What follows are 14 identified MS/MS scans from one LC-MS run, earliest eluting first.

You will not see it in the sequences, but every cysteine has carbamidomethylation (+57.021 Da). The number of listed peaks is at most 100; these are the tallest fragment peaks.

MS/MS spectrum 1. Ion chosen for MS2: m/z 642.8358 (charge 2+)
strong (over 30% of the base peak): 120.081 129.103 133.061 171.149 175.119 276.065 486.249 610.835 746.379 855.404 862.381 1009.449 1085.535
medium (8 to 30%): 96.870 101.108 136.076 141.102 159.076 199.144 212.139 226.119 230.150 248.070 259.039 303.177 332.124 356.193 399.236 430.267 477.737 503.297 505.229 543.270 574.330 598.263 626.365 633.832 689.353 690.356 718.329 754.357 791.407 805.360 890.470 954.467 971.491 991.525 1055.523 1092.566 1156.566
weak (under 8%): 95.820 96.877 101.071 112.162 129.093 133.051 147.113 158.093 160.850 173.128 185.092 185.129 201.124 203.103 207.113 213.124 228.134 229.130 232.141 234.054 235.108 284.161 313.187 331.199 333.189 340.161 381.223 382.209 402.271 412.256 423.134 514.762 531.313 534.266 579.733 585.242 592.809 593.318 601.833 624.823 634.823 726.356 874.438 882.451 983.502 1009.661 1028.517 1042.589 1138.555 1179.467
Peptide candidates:
1. KTTVTGVEM(ox)FR [0.99]
Fragment assignments:
ion	m/z
a1	101.11
imm. F	120.08
y1-NH3	158.09
y1	175.12
b2-H2O	212.14
b2-NH3	213.12
b2	230.15
b3-H2O	313.19
b3	331.20
y5-H2O(2+)	340.16
a4	402.27
b4-H2O	412.26
b4	430.27
y8(2+)	477.74
b5	531.31
y4-CH4SO	534.27
y4	598.26
parent-CH4SO(2+)	610.84
parent-H2O(2+)	633.83
y6-CH4SO	690.36
y6	754.36
y7-CH4SO	791.41
y7	855.40
y8-CH4SO	890.47
y8	954.47
y9-CH4SO	991.53
y9	1055.52
y10-CH4SO	1092.57
y10-H2O	1138.56
y10	1156.57

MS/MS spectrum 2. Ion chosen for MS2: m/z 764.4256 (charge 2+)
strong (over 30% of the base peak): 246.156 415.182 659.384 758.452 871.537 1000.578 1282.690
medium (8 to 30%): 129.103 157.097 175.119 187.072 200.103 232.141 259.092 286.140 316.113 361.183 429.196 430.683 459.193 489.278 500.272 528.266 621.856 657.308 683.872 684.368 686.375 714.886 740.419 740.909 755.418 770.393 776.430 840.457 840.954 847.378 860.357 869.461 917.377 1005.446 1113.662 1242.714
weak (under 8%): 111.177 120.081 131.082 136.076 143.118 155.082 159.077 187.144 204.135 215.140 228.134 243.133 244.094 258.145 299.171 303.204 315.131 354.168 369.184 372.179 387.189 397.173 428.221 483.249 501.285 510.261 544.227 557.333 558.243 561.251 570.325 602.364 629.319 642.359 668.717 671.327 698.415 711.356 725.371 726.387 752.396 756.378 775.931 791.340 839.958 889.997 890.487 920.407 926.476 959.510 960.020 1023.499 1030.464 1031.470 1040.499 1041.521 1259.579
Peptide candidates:
1. VGEEIEIVGIKDAR [0.99]
Fragment assignments:
ion	m/z
a2	129.10
b2	157.10
internal GE-CO	159.08
y1	175.12
internal GE	187.07
internal EI-CO	215.14
internal EI	243.13
y2	246.16
a3	258.15
internal EE	259.09
b3	286.14
internal GEE	316.11
internal EEI-H2O	354.17
y3	361.18
internal EEI	372.18
a4	387.19
b4-H2O	397.17
b4	415.18
internal GEEI	429.20
y4	489.28
a5	500.27
b5-H2O	510.26
b5	528.27
y10(2+)	557.33
y5	602.36
y11(2+)	621.86
y6-NH3	642.36
b6	657.31
y6	659.38
y12(2+)	686.38
y13(2+)	714.89
parent-H2O(2+)	755.42
y7	758.45
b7	770.39
b8	869.46
y8	871.54
b9	926.48
y9	1000.58
y10	1113.66
y11	1242.71
b12	1282.69

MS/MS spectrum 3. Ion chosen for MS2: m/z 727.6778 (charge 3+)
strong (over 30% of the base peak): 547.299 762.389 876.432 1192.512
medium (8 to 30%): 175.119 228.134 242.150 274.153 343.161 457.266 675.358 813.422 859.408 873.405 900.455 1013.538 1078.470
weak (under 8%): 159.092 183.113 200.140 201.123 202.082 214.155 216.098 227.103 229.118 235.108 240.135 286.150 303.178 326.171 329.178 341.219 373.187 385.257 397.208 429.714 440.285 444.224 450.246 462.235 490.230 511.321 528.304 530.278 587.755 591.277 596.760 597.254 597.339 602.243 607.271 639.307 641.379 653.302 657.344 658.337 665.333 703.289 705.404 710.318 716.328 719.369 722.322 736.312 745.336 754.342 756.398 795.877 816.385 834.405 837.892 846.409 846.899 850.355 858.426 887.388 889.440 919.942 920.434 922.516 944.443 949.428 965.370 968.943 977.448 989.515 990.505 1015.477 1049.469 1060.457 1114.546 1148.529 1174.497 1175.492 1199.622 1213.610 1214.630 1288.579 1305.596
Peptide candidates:
1. GGLDFTKDDENINSQPFQR [0.99]
Fragment assignments:
ion	m/z
y1	175.12
a3	200.14
internal LD-CO	201.12
internal NS	202.08
internal SQ	216.10
b3	228.13
internal LD	229.12
y4(2+)	274.15
y2-NH3	286.15
y2	303.18
b4	343.16
y6-NH3(2+)	373.19
y7-H2O(2+)	429.71
y3	450.25
a5	462.24
b5	490.23
y4-NH3	530.28
y4	547.30
b11-H2O(2+)	587.76
b6	591.28
b11(2+)	596.76
b12(2+)	653.30
y5-NH3	658.34
y5	675.36
b13(2+)	710.32
b7	719.37
y6	762.39
y13(2+)	795.88
b8-H2O	816.39
b8	834.41
y14-NH3(2+)	837.89
y14(2+)	846.41
y7-H2O	858.43
y7-NH3	859.41
y7	876.43
y15(2+)	919.94
b9	949.43
y16-NH3(2+)	968.94
y16(2+)	977.45
y8	989.52
b10-H2O	1060.46
b10	1078.47
b11-H2O	1174.50
b11-NH3	1175.49
b11	1192.51
b12-NH3	1288.58
b12	1305.60

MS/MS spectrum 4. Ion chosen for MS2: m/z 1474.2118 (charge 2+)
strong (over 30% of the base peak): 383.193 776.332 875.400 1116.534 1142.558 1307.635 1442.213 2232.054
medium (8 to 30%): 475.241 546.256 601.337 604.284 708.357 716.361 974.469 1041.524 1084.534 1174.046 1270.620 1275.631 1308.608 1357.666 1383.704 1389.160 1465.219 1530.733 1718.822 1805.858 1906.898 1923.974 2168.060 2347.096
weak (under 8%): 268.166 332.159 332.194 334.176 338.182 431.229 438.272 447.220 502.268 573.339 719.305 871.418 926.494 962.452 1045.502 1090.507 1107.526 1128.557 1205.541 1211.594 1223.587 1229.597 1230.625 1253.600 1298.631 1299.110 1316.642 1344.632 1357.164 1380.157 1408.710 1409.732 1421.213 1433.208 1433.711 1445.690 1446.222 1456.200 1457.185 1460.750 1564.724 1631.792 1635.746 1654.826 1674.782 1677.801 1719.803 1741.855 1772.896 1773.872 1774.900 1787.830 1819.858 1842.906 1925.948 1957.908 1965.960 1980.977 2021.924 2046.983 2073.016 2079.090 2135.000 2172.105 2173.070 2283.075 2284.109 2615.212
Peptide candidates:
1. GIYPAVDPLDSTSTM(ox)LQPAVVGDEHYR [0.99]
Fragment assignments:
ion	m/z
internal PAV	268.17
internal YPA	332.16
b3	334.18
y2	338.18
internal PAVD	383.19
b4	431.23
y3	475.24
b5	502.27
a6	573.34
b6	601.34
y4	604.28
b7	716.36
y5	719.31
y6	776.33
y7	875.40
b9	926.49
y8	974.47
b10	1041.52
y9	1045.50
y20-CH4SO(2+)	1084.53
y20-H2O(2+)	1107.53
y20(2+)	1116.53
b11	1128.56
y10	1142.56
y21(2+)	1174.05
b12-H2O	1211.59
y22(2+)	1223.59
b12	1229.60
y11-NH3	1253.60
y11	1270.62
y24-CH4SO(2+)	1275.63
b13-H2O	1298.63
y24-NH3(2+)	1299.11
y24(2+)	1307.64
b13	1316.64
y25-CH4SO(2+)	1357.16
y25-CH4SO(2+) 13C	1357.67
y25-H2O(2+)	1380.16
y12	1383.70
y25(2+)	1389.16
parent-CH4SO(2+)	1442.21
y26(2+)	1445.69
parent-H2O(2+)	1465.22
y13	1530.73
b15	1564.72
y14	1631.79
y15-CH4SO	1654.83
b16	1677.80
y15	1718.82
b17-CH4SO	1741.86
b17-H2O	1787.83
b17	1805.86
y16	1819.86
y17-CH4SO	1842.91
y17	1906.90
y18	2021.92
b20	2073.02
y19	2135.00
y20-CH4SO	2168.06
b21	2172.11
y20	2232.05
y21-CH4SO	2283.08
y21	2347.10

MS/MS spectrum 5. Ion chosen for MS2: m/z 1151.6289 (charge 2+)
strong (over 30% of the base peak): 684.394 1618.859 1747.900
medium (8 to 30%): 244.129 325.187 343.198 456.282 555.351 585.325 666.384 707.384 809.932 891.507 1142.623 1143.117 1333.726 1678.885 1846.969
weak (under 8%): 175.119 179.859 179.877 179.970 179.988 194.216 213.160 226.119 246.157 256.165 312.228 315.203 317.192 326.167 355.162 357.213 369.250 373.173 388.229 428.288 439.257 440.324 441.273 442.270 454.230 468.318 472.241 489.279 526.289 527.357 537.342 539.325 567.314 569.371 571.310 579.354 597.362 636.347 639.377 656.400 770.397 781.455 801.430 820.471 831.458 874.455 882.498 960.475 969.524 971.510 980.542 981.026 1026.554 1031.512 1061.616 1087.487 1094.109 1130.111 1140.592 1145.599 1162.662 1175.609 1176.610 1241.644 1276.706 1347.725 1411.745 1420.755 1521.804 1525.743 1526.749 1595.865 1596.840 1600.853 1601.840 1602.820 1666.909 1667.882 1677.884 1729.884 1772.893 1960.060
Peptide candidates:
1. DKVIVEPTSGNTGIALAFTAAAR [0.99]
Fragment assignments:
ion	m/z
y1	175.12
internal VI	213.16
b2-H2O	226.12
b2	244.13
y2	246.16
internal ALA	256.17
internal VIV	312.23
a3	315.20
y3	317.19
b3-H2O	325.19
b3-NH3	326.17
b3	343.20
internal IALA	369.25
y4	388.23
a4	428.29
b4-NH3	439.26
internal KVIV	440.32
internal VIVE	441.27
b4	456.28
y5	489.28
a5	527.36
b5-H2O	537.34
b5	555.35
y6	636.35
a6	656.40
b6-H2O	666.38
b6	684.39
y7	707.38
y17(2+)	809.93
y8	820.47
y18(2+)	874.46
b8	882.50
y9	891.51
b9	969.52
b10	1026.55
y11	1061.62
y22(2+)	1094.11
b11	1140.59
parent-H2O(2+)	1142.62
parent-NH3(2+)	1143.12
y12	1162.66
b12	1241.64
y13	1276.71
y14	1333.73
b14	1411.75
y15	1420.76
y16	1521.80
b16	1595.87
y17-H2O	1600.85
y17-NH3	1601.84
y17	1618.86
b17	1666.91
y18-H2O	1729.88
y18	1747.90
y19	1846.97
y20	1960.06

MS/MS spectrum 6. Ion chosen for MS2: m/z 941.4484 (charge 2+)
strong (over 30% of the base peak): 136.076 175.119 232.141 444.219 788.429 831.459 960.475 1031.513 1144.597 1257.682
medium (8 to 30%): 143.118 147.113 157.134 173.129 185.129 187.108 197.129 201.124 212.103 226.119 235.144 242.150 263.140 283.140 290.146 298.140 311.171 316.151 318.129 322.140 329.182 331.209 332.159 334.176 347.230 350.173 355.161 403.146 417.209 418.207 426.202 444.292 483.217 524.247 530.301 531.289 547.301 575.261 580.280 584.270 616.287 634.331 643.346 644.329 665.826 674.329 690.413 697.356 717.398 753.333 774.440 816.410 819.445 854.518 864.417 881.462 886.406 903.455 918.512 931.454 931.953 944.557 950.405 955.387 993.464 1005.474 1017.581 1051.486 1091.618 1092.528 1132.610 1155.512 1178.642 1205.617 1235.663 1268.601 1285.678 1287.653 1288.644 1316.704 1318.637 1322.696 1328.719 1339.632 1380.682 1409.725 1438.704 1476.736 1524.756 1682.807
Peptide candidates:
1. VTDADTM(ox)DVVEM(ox)VLVGR [0.99]
Fragment assignments:
ion	m/z
a2	173.13
y1	175.12
b2	201.12
y2	232.14
b3-H2O	298.14
b3	316.15
y3	331.21
y4	444.29
y7	819.45
y8	918.51
y9	1017.58
y10	1132.61
y12	1380.68

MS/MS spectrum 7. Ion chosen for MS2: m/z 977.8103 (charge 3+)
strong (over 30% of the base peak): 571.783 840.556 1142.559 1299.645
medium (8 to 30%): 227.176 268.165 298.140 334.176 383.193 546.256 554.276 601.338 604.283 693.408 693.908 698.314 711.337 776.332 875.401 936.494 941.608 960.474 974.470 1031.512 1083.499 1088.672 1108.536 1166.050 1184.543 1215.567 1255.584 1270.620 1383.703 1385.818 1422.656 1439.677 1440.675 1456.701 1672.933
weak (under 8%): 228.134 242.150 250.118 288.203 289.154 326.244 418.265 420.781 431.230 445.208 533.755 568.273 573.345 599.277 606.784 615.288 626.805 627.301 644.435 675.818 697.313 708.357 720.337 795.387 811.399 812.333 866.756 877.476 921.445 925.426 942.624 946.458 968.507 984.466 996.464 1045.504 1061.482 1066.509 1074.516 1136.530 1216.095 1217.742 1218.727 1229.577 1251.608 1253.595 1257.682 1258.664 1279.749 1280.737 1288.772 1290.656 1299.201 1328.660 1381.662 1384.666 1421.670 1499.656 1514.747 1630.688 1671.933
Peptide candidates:
1. GIYPAVDPLDSTSTMLQPAVVGDEHYR [0.99]
Fragment assignments:
ion	m/z
internal PAV	268.17
b3	334.18
internal PAVD	383.19
b4	431.23
y10(2+)	571.78
b6	601.34
y4	604.28
y11-H2O(2+)	626.81
y11-NH3(2+)	627.30
y6	776.33
y24(3+)	866.76
y7	875.40
y8	974.47
y9	1045.50
y20(2+)	1108.54
y10	1142.56
y21(2+)	1166.05
y11-NH3	1253.60
y11	1270.62
y12	1383.70
y13	1514.75

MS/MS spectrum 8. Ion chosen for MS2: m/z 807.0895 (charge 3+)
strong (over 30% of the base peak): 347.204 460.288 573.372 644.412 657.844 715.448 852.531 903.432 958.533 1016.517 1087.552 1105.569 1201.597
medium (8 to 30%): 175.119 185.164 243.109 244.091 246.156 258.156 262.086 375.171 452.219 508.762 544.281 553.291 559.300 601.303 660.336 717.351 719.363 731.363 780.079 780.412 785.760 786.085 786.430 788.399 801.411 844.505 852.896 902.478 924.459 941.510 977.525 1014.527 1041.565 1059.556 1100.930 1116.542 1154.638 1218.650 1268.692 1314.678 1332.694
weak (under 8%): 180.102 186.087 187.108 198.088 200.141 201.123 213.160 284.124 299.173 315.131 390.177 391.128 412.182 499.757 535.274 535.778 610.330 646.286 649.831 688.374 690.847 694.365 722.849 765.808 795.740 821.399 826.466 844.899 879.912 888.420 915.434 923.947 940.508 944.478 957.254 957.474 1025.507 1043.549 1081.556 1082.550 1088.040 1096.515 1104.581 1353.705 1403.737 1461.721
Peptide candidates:
1. RTPGFTGADLANLM(ox)NEAAILTAR [0.99]
Fragment assignments:
ion	m/z
y1	175.12
internal AN	186.09
internal NE	244.09
y2	246.16
b2	258.16
internal M(ox)N	262.09
internal LAN	299.17
internal NEA	315.13
y3	347.20
internal NLM(ox)	375.17
internal M(ox)NE	391.13
b9(2+)	452.22
y4	460.29
b10-H2O(2+)	499.76
b10(2+)	508.76
b11-H2O(2+)	535.27
b11-H2O(2+) 13C	535.78
b11(2+)	544.28
y10(2+)	553.29
b5	559.30
y5	573.37
b12(2+)	601.30
y6	644.41
b13(2+)	657.84
y7	715.45
b14-NH3(2+)	722.85
b14(2+)	731.36
b8	788.40
parent-NH3(3+)	801.41
b17-NH3(2+)	879.91
b17(2+)	888.42
b9	903.43
b18-NH3(2+)	915.43
b18(2+)	923.95
y9-NH3	941.51
y9	958.53
b10	1016.52
y10-CH4SO	1041.57
a11	1059.56
y21(2+)	1081.56
b11	1087.55
y10	1105.57
b12	1201.60
y11	1218.65
y12-CH4SO	1268.69
b13	1314.68
y12	1332.69
y13	1403.74
b14	1461.72

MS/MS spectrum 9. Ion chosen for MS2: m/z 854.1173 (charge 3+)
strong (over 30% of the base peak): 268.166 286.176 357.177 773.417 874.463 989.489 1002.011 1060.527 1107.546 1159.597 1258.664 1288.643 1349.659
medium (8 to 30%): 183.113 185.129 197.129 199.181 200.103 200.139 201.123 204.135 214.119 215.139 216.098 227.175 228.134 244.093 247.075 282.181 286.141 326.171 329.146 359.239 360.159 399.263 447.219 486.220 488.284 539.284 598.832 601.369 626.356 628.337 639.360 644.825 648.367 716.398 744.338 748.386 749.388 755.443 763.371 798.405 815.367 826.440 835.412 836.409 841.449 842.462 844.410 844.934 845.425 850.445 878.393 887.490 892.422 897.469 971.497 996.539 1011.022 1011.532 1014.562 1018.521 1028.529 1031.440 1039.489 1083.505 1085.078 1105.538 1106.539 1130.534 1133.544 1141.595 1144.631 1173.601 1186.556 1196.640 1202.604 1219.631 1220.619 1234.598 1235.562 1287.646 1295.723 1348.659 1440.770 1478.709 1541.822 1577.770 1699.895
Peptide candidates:
1. (ac)-ATLLDQLSAM(ox)TVVVADTGDLEAIR [0.90]
Fragment assignments:
ion	m/z
internal VAD	286.14
internal LDQ	357.18
y3	359.24
internal TVVV	399.26
y4	488.28
y5	601.37
y6	716.40
y7	773.42
y8	874.46
y9	989.49
y10	1060.53
y11-H2O	1141.60
y11	1159.60
y22(2+)	1173.60
b11-NH3	1186.56
y12	1258.66
y14-H2O	1440.77
y15-CH4SO	1541.82
y17-CH4SO	1699.90

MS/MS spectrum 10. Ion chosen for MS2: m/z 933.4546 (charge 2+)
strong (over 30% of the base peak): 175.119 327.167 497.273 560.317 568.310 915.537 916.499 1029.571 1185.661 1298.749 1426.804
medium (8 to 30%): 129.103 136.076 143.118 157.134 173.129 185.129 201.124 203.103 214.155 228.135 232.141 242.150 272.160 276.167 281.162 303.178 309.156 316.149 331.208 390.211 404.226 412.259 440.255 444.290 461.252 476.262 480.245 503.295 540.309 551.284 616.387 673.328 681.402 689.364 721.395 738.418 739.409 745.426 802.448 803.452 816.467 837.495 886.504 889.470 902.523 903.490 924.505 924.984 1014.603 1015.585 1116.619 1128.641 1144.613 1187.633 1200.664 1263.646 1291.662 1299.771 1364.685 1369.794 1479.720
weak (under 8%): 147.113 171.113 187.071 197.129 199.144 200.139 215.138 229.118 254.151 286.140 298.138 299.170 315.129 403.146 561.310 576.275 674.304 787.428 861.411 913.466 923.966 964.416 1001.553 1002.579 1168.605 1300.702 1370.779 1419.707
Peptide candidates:
1. VTDADTM(ox)DVVEMVLVGR [0.90]
Fragment assignments:
ion	m/z
a2	173.13
y1	175.12
b2	201.12
y2	232.14
b3-H2O	298.14
b3	316.15
y3	331.21
y4	444.29
y7	803.45
y8	902.52
y10	1116.62
y11	1263.65
y12-CH4SO	1300.70
y12	1364.69
y13	1479.72

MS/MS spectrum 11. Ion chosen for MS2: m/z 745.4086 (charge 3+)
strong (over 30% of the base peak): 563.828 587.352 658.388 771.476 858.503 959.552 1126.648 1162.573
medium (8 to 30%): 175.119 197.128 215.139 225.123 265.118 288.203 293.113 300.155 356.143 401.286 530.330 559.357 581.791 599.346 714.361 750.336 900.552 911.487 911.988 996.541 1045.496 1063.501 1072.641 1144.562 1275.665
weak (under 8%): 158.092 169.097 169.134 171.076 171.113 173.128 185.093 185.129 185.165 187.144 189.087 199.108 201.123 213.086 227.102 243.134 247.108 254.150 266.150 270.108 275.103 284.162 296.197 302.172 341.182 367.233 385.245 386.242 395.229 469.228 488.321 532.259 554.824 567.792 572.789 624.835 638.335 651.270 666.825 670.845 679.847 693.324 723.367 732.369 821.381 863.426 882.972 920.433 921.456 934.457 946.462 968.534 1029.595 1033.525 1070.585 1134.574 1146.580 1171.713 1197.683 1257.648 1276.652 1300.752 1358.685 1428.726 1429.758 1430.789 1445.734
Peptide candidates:
1. ELGLGPTHEEVITSLAGELLR [0.99]
Fragment assignments:
ion	m/z
y1-NH3	158.09
internal TS-H2O	171.08
internal LG	171.11
internal SL-CO	173.13
y1	175.12
internal LA	185.13
internal TS	189.09
internal PT	199.11
internal SL	201.12
a2	215.14
b2-H2O	225.12
b2	243.13
internal ITS-H2O	284.16
y2	288.20
b3	300.16
internal ITS	302.17
y7(2+)	386.24
b4-H2O	395.23
y3	401.29
y4	530.33
b10(2+)	532.26
b11-H2O(2+)	572.79
b11(2+)	581.79
y5	587.35
b12(2+)	638.34
y6	658.39
b13-H2O(2+)	679.85
internal PTHEEV	693.32
b14-H2O(2+)	723.37
b14(2+)	732.37
y7	771.48
y8	858.50
y16(2+)	882.97
y17(2+)	911.49
y17(2+) 13C	911.99
b9	934.46
y9	959.55
y19(2+)	996.54
b10-H2O	1045.50
b10	1063.50
y10	1072.64
a11	1134.57
b11-H2O	1144.56
b11	1162.57
y11	1171.71
b12-H2O	1257.65
b12	1275.67
y12	1300.75
b13-H2O	1358.69
b14-H2O	1445.73

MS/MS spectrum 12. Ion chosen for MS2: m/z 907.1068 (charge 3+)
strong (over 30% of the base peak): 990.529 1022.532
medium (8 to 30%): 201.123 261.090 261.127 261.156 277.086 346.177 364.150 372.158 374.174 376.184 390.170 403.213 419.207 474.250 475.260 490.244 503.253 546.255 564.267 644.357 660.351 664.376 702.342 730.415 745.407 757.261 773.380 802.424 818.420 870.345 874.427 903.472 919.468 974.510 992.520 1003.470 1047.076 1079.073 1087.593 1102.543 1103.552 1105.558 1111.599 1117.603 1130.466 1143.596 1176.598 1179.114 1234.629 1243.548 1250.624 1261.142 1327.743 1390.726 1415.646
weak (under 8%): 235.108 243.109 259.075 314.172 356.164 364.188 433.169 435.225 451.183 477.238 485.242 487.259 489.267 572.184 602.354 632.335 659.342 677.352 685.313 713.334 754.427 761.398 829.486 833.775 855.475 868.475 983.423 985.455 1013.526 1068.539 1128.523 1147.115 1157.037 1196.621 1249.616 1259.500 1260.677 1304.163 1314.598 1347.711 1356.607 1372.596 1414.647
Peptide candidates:
1. EM(ox)LLPDDEDANIIM(ox)LATGTGIAPMR [0.99]
Fragment assignments:
ion	m/z
b2-H2O	259.08
b2	277.09
y6-NH3(2+)	314.17
b3-H2O	372.16
b3	390.17
y3	403.21
y4	474.25
a4	475.26
b4-H2O	485.24
b4	503.25
internal PDDED	572.18
y6	644.36
y7	745.41
y8	802.42
y9	903.47
y10	974.51
y11	1087.59
y12	1234.63
b11	1259.50
y13	1347.71
b12	1372.60

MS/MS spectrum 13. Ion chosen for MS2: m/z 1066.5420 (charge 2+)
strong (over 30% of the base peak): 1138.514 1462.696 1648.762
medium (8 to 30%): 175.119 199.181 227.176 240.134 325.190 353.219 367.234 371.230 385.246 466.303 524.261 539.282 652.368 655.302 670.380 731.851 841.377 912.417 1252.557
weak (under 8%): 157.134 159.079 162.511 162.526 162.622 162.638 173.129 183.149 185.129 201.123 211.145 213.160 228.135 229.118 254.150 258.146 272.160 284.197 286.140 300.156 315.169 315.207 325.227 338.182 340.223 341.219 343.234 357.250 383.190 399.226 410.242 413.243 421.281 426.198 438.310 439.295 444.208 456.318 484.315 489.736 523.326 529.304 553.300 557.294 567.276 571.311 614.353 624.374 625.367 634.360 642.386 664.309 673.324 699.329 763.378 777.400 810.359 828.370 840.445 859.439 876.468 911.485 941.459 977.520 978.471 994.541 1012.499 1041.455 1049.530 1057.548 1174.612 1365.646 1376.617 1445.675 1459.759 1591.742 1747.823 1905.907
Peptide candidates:
1. LLGTVGEPINPEAWMWYR [0.99]
Fragment assignments:
ion	m/z
internal TV-CO	173.13
y1	175.12
internal PI-CO	183.15
a2	199.18
internal TV	201.12
internal PI	211.15
b2	227.18
internal IN	228.14
internal GTV-H2O	240.13
internal LGT-H2O	254.15
internal GTV	258.15
internal LGT	272.16
b3	284.20
internal VGE	286.14
internal GTVG	315.17
internal PIN	325.19
y2	338.18
a4	357.25
b4-H2O	367.23
internal LGTV	371.23
internal VGEP	383.19
b4	385.25
a5	456.32
b5-H2O	466.30
b5	484.32
b6-H2O	523.33
y3	524.26
a7	642.39
b7-H2O	652.37
y4	655.30
b7	670.38
y11(2+)	731.85
y5	841.38
y6	912.42
b10-NH3	977.52
y7	1041.46
y8	1138.51
y9	1252.56
y10	1365.65
y11-NH3	1445.68
b14-H2O	1459.76
y11	1462.70
y12	1591.74
y13	1648.76
y14	1747.82
y16	1905.91

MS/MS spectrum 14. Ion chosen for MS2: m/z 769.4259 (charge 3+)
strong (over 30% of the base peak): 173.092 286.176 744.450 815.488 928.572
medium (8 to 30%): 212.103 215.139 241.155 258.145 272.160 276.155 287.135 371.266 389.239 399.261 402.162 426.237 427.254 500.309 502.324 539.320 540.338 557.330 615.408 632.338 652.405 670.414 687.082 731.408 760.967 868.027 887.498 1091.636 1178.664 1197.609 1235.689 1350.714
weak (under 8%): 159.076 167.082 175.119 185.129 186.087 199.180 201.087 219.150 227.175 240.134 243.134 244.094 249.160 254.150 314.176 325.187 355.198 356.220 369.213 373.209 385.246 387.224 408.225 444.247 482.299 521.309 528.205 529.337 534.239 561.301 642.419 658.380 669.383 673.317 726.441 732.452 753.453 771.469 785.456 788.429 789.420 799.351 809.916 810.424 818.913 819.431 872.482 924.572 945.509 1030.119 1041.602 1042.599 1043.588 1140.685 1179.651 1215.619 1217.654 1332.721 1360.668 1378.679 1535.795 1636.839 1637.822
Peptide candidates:
1. TALITGITGQDGSYLAELLLEK [0.99]
Fragment assignments:
ion	m/z
internal TG	159.08
b2	173.09
internal AL	185.13
internal GQ	186.09
internal LI-CO	199.18
internal AE	201.09
internal IT	215.14
internal LI	227.18
internal EL	243.13
internal QD	244.09
internal ITG-H2O	254.15
y2-H2O	258.15
internal ITG	272.16
y2	276.16
b3	286.18
internal TGQ	287.14
internal ELL	356.22
a4	371.27
internal TGIT	373.21
internal LITG	385.25
y3	389.24
b4	399.26
internal TGQD	402.16
internal LAEL	427.25
b5-H2O	482.30
b5	500.31
y4	502.32
a6	529.34
b6-H2O	539.32
b6	557.33
y5	615.41
a7	642.42
b7-H2O	652.41
b7	670.41
y6-H2O	726.44
y6	744.45
b8-H2O	753.45
b8	771.47
y15-H2O(2+)	809.92
y15-H2O(2+) 13C	810.42
y7	815.49
y8	928.57
y9	1091.64
y10	1178.66
b13-H2O	1197.61
b13	1215.62
y11	1235.69
y12	1350.71
b14-H2O	1360.67
b14	1378.68
y14	1535.80
y15	1636.84

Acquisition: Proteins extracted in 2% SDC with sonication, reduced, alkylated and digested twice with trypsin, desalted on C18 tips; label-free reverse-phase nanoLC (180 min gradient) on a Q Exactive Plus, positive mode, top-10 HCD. Conditions of this sample: organism: Synechococcus; treatment: cyanophage infection. Digestion was done with trypsin. Fragmentation = HCD.